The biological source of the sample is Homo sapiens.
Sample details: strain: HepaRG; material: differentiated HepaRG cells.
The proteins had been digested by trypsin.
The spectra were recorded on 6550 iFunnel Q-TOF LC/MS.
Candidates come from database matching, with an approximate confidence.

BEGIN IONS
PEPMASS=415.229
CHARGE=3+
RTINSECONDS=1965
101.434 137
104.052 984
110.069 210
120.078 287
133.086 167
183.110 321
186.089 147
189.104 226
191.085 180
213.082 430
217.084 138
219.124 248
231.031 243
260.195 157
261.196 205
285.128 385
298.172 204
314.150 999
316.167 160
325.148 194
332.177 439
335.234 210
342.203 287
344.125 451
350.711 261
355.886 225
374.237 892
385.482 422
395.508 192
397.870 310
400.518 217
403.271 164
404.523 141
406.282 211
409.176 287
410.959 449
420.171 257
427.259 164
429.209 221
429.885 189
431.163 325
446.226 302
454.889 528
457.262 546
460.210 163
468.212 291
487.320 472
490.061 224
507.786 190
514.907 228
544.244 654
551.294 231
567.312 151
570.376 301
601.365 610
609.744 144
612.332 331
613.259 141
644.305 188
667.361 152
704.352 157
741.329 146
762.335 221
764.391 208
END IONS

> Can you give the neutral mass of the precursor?
1242.665 Da, obtained as 3 × (m/z − 1.00728).

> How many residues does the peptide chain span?
11 residues long.

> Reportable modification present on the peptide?
The answer is no.

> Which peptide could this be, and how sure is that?
ISMPDVNLNLK 99%

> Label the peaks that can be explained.
b3-H2O = 314.150, imm. M = 104.052, y3 = 374.237, b5 = 544.244, y5 = 601.365, y4 = 487.320, internal MPD = 344.125, b2-H2O = 183.110, y6-NH3 2+ = 342.203, b4 = 429.209, y2 = 260.195

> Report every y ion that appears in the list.
y2, y3, y4 and y5.

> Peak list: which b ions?
b4 and b5.